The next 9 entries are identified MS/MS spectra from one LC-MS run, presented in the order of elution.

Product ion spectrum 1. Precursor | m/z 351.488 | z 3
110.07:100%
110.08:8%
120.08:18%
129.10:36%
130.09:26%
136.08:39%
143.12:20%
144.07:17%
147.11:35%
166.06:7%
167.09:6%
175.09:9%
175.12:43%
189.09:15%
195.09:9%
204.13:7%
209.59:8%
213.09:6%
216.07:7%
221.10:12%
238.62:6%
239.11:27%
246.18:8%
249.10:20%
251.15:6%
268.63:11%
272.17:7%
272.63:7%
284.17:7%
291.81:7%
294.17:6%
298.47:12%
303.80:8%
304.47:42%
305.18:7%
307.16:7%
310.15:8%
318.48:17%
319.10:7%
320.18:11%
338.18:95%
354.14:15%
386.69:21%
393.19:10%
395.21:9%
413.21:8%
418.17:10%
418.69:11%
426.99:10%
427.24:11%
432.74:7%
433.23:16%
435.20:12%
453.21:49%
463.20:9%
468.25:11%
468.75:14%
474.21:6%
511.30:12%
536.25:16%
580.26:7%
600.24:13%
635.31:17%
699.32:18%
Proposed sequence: DTHVM[Oxidation]DYR, almost certain
Elemental formula: C43H65N13O16S
Theoretical neutral mass: 1051.4393 Da
Stretches of unproven order: D1-T2
Fragment assignments:
175.12	y1
338.18	y2
699.32	y5
418.69	y6^2
354.14	b3
453.21	b4
600.24	b5
536.25	y4-CH4SO
635.31	y5-CH4SO
386.69	y6-CH4SO^2
435.20	b4-H2O
189.09	a2
110.07	immonium H
136.08	immonium Y

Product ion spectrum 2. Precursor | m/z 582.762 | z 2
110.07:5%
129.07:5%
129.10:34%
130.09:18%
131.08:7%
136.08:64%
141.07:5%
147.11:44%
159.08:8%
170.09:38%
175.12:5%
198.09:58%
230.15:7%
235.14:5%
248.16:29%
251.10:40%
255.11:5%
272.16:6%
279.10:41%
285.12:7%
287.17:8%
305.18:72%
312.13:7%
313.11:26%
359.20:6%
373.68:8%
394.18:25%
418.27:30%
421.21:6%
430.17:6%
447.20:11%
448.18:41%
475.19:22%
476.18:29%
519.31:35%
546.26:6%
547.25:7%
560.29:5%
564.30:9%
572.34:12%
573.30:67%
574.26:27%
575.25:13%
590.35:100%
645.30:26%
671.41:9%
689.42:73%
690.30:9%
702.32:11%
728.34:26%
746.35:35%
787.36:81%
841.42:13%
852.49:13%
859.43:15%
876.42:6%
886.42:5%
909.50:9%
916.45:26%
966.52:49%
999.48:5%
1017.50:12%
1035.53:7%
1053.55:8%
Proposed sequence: DYVPSEDSPR, almost certain
Elemental formula: C49H73N13O20
Theoretical neutral mass: 1163.5095 Da
Stretches of unproven order: D1-Y2, S5-D7, S8-P9
Fragment assignments:
175.12	y1
359.20	y3
690.30	y6
787.36	y7
394.18	y7^2
886.42	y8
279.10	b2
251.10	a2
136.08	immonium Y

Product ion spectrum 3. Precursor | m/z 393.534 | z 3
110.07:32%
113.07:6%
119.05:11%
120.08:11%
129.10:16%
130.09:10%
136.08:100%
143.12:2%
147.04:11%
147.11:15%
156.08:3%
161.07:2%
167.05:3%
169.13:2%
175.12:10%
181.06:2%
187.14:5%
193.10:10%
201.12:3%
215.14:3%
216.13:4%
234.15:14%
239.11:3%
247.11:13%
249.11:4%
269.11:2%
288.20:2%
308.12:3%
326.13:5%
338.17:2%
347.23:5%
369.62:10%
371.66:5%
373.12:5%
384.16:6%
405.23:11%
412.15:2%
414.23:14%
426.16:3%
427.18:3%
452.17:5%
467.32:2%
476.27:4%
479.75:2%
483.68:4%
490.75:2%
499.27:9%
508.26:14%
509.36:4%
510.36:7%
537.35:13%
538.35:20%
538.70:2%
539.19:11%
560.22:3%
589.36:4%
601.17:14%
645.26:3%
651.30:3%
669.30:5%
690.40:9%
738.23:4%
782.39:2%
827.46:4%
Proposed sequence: YGMHTLEISK, almost certain
Elemental formula: C52H83N13O16S
Theoretical neutral mass: 1177.5801 Da
Stretches of unproven order: none
Fragment assignments:
147.11	y1
234.15	y2
347.23	y3
476.27	y4
589.36	y5
690.40	y6
827.46	y7
414.23	y7^2
479.75	y8^2
508.26	y9^2
129.10	y1-H2O
130.09	y1-NH3
216.13	y2-H2O
405.23	y7-H2O^2
499.27	y9-H2O^2
193.10	a2
187.14	internal TL-CO
201.12	internal IS
215.14	internal TL
239.11	internal HT
269.11	internal MH
326.13	internal GMH
427.18	internal GMHT
110.07	immonium H
136.08	immonium Y

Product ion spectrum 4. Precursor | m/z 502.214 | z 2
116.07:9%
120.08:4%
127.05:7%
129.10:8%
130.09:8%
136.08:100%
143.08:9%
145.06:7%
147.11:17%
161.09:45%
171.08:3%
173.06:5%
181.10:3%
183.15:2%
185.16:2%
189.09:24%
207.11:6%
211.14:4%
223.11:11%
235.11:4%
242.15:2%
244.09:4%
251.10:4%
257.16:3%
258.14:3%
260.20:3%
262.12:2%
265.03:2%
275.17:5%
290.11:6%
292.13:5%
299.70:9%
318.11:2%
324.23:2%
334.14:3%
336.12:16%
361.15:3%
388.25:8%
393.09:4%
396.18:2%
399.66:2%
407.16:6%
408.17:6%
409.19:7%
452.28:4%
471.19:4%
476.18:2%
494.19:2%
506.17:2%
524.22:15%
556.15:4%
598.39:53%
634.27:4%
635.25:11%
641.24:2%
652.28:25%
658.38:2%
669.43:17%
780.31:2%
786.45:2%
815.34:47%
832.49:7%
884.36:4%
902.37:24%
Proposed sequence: TSYQDC[Methylthio]IK, almost certain
Elemental formula: C41H66N10O15S2
Theoretical neutral mass: 1002.4151 Da
Stretches of unproven order: none
Fragment assignments:
147.11	y1
260.20	y2
409.19	y3
524.22	y4
652.28	y5
815.34	y6
408.17	y6^2
902.37	y7
189.09	b2
129.10	y1-H2O
130.09	y1-NH3
634.27	y5-H2O
635.25	y5-NH3
399.66	y6-NH3^2
884.36	y7-H2O
171.08	b2-H2O
334.14	b3-H2O
161.09	a2
223.11	internal SY-CO
244.09	internal QD
251.10	internal SY
265.03	internal DC[Methylthio]
292.13	internal YQ
393.09	internal QDC[Methylthio]
407.16	internal YQD
494.19	internal SYQD
506.17	internal QDC[Methylthio]I
556.15	internal YQDC[Methylthio]
136.08	immonium Y

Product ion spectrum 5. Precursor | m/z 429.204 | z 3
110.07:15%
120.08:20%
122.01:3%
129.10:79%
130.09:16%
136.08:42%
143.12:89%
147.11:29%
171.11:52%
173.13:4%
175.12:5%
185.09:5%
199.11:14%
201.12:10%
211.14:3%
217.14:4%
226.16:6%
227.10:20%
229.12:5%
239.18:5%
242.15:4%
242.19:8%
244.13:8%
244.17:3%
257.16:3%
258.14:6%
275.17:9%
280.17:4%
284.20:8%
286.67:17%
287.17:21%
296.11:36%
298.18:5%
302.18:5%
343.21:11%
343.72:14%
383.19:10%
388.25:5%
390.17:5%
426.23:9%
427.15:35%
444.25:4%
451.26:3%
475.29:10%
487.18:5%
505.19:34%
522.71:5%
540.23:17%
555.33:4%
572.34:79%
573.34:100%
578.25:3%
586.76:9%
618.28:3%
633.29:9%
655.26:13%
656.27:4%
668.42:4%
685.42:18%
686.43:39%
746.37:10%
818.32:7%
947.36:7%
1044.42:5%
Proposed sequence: LKPEYDIMC[Methylthio]K, almost certain
Elemental formula: C56H92N12O16S3
Theoretical neutral mass: 1284.5916 Da
Stretches of unproven order: none
Fragment assignments:
147.11	y1
296.11	y2
427.15	y3
540.23	y4
655.26	y5
818.32	y6
947.36	y7
1044.42	y8
522.71	y8^2
586.76	y9^2
242.19	b2
746.37	b6
129.10	y1-H2O
130.09	y1-NH3
578.25	y9-NH3^2
451.26	b4-NH3
505.19	internal PEYD
618.28	internal PEYDI
136.08	immonium Y

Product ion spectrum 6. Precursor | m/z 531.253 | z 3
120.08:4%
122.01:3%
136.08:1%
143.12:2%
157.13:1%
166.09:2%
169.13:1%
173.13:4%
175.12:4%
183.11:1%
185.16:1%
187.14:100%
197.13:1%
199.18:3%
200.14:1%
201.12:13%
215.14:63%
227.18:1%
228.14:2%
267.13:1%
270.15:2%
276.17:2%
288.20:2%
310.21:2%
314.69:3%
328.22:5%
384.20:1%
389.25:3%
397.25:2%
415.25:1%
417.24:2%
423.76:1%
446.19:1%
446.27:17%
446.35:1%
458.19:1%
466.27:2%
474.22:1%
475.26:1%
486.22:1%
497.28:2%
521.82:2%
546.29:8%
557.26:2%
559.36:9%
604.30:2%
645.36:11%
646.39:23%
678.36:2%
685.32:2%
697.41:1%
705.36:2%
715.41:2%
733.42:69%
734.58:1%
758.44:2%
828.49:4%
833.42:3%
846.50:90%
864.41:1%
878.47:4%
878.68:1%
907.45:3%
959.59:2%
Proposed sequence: VQEEAQC[Methylthio]LVEELR, highly likely
Elemental formula: C65H110N18O24S2
Theoretical neutral mass: 1590.7382 Da
Stretches of unproven order: V1-Q2
Fragment assignments:
175.12	y1
288.20	y2
417.24	y3
546.29	y4
645.36	y5
758.44	y6
907.45	y7
228.14	b2
486.22	b4
557.26	b5
685.32	b6
200.14	a2
Probably mixed in: TLLSSLGITR (2+), giving b2 215.14, y2 276.17, b3 328.22, y3 389.25, b4 415.25, y4 446.27, y5 559.36, y7 733.42, y8 846.50, y9 959.59

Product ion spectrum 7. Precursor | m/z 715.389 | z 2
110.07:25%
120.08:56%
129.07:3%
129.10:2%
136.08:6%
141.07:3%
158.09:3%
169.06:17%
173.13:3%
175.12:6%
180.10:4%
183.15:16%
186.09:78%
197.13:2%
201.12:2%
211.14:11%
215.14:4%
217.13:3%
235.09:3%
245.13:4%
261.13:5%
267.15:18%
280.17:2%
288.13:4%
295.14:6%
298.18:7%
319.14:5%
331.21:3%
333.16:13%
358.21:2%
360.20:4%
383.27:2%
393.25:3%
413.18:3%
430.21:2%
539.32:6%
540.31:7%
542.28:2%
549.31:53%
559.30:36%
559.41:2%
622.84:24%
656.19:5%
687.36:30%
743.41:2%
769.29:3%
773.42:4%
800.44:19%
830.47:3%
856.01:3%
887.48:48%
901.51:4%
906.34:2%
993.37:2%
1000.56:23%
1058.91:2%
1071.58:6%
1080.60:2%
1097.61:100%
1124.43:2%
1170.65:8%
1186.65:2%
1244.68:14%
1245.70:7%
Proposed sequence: GQFPLSIQPMGVR, almost certain
Elemental formula: C64H104N18O17S
Theoretical neutral mass: 1428.7548 Da
Stretches of unproven order: G1-Q2, P9-M10, G11-V12
Fragment assignments:
175.12	y1
331.21	y3
559.30	y5
687.36	y6
800.44	y7
887.48	y8
1000.56	y9
1097.61	y10
549.31	y10^2
1244.68	y11
622.84	y11^2
186.09	b2
333.16	b3
430.21	b4
743.41	b7
1080.60	y10-NH3
540.31	y10-H2O^2
169.06	b2-NH3
413.18	b4-NH3
158.09	a2
173.13	internal LS-CO
183.15	internal PL-CO
201.12	internal LS
211.14	internal PL
217.13	internal FP-CO
245.13	internal FP
280.17	internal PLS-H2O
288.13	internal MGV
298.18	internal PLS
358.21	internal FPL
539.32	internal PLSIQ
120.08	immonium F

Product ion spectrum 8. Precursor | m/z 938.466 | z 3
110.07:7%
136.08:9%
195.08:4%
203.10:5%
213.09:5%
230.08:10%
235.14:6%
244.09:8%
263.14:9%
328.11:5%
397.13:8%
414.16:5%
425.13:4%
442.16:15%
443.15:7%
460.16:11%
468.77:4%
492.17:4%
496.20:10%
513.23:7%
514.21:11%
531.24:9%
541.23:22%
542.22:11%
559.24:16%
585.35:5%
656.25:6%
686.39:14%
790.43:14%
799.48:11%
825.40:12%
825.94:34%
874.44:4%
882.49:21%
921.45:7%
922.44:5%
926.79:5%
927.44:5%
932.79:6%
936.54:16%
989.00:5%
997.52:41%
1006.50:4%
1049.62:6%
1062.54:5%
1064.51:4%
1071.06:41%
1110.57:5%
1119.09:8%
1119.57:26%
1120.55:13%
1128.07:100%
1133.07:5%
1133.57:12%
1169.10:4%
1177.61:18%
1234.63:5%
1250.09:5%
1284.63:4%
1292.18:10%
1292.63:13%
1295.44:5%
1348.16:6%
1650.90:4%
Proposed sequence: ETDNVNFDDIASSENLLHLTANRPK, almost certain
Elemental formula: C119H189N35O44
Theoretical neutral mass: 2812.3628 Da
Stretches of unproven order: E1-D3, S12-L16, A21-K25
Fragment assignments:
585.35	y5
686.39	y6
799.48	y7
936.54	y8
468.77	y8^2
1049.62	y9
790.43	y14^2
1650.90	y15
825.94	y15^2
882.49	y16^2
997.52	y18^2
1071.06	y19^2
1128.07	y20^2
1177.61	y21^2
1234.63	y22^2
559.24	b5
989.00	y18-NH3^2
1062.54	y19-NH3^2
1119.57	y20-NH3^2
1169.10	y21-NH3^2
213.09	b2-H2O
328.11	b3-H2O
442.16	b4-H2O
443.15	b4-NH3
541.23	b5-H2O
656.25	b6-NH3
203.10	a2
531.24	a5
932.79	precursor-NH3^3
230.08	internal DN
244.09	internal EN
492.17	internal NFDD
110.07	immonium H

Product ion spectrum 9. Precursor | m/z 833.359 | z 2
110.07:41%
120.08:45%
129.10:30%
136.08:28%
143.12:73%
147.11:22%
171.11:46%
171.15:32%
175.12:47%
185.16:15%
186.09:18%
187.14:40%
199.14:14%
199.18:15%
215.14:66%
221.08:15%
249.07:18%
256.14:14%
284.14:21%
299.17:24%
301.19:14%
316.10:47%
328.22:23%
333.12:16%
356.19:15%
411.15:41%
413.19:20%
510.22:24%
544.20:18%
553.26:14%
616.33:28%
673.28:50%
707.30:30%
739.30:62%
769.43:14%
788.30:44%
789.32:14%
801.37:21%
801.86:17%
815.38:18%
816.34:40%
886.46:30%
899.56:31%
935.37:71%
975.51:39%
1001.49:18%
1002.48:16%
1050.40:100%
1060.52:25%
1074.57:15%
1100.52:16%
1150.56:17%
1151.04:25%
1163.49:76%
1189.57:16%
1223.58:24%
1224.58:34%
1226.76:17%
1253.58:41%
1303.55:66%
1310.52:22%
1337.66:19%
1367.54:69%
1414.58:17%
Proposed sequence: AVQGM[Oxidation]LDFDYVC[Methylthio]SR, almost certain
Elemental formula: C70H108N18O23S3
Theoretical neutral mass: 1664.6997 Da
Stretches of unproven order: A1-V2, C12-S13
Fragment assignments:
175.12	y1
411.15	y3
510.22	y4
673.28	y5
788.30	y6
935.37	y7
1050.40	y8
1163.49	y9
1310.52	y10
1367.54	y11
171.11	b2
299.17	b3
356.19	b4
1303.55	y11-CH4SO
739.30	y12-H2O^2
789.32	y13-NH3^2
143.12	a2
186.09	internal QG
221.08	internal VC[Methylthio]-CO
249.07	internal VC[Methylthio]
333.12	internal QGM[Oxidation]
120.08	immonium F
136.08	immonium Y

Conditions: The sample originates from Rattus norvegicus. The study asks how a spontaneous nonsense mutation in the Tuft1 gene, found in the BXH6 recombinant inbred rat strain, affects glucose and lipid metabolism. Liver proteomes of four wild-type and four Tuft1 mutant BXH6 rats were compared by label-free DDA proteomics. Experimental condition: strain: BXH6 recombinant inbred; material: liver; genotype: Tuft1 nonsense mutant. Proteins were digested with trypsin. MS/MS on Orbitrap Exploris 480, fragmentation by HCD.